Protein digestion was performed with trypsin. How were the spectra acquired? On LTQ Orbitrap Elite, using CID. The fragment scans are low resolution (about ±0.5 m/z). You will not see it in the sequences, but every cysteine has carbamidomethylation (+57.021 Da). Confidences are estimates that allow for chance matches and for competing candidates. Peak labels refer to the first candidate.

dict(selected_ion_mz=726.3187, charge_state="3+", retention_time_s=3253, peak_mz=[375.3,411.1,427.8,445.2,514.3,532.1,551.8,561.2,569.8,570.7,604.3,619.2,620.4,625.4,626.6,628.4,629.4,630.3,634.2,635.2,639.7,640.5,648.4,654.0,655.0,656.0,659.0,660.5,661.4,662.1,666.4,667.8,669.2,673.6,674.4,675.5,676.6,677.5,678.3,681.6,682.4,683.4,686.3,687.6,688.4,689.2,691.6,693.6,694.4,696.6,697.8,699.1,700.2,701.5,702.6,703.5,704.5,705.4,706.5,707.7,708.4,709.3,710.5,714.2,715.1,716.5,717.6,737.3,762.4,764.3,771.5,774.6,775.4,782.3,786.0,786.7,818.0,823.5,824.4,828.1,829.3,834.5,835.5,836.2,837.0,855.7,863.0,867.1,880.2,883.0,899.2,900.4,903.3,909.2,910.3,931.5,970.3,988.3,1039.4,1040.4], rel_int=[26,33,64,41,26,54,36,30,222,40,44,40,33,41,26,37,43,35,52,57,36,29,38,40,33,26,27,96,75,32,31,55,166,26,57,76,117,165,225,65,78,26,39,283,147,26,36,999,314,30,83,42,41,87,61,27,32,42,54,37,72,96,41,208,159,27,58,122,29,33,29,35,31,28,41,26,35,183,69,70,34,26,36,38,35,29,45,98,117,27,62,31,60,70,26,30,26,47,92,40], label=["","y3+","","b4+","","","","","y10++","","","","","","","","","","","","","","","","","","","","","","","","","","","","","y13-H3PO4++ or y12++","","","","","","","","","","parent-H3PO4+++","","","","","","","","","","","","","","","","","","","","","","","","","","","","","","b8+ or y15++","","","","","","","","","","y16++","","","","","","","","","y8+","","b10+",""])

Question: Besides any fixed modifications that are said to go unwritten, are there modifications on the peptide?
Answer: Yes. Modification list: phosphorylation on S18.

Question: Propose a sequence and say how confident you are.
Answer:
  MAIESPPPSEPAAAECQS[Phospho]PK | confident, 99%

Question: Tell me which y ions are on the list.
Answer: y3, y8, y10 and y16.

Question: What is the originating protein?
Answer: Caskin-1 (Caskin1, Q6P9K8), residues 633 to 652.

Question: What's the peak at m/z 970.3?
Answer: The peak at m/z 970.3 is assigned to y8+, which represents the last 8 residues (AAECQSPK), charge 1+.